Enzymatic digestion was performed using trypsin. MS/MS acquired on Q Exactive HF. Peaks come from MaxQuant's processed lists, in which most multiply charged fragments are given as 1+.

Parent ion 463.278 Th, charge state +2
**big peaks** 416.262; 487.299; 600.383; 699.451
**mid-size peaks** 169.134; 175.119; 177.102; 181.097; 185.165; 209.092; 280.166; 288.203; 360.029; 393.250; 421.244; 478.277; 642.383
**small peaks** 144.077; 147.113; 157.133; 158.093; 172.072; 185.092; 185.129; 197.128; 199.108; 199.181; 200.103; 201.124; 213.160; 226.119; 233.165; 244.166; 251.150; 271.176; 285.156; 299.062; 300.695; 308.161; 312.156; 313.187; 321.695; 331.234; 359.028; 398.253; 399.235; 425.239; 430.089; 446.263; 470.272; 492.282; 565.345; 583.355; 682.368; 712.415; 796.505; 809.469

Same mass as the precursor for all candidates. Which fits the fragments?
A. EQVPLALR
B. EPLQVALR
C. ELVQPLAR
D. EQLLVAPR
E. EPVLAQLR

E. Count of matched b and y ions: 3 for A, 4 for B, 2 for C, 3 for D and 8 for E.

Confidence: 0.99
Peak identities: internal LA-CO (157.133) | y1-NH3 (158.093) | internal PV-CO (169.134) | y1 (175.119) | internal LA (185.129) | internal VL-CO (185.165) | internal PV (197.128) | a2 (199.108) | internal AQ (200.103) | b2-H2O (209.092) | internal VL (213.160) | y2-NH3 (271.176) | y2 (288.203) | y5^2+ (300.695) | b3-H2O (308.161) | internal LAQ (313.187) | y3-H2O (398.253) | y3-NH3 (399.235) | y3 (416.262) | b4-H2O (421.244) | y4-NH3 (470.272) | y4 (487.299) | b5-H2O (492.282) | y5-NH3 (583.355) | y5 (600.383) | y6 (699.451) | y7 (796.505)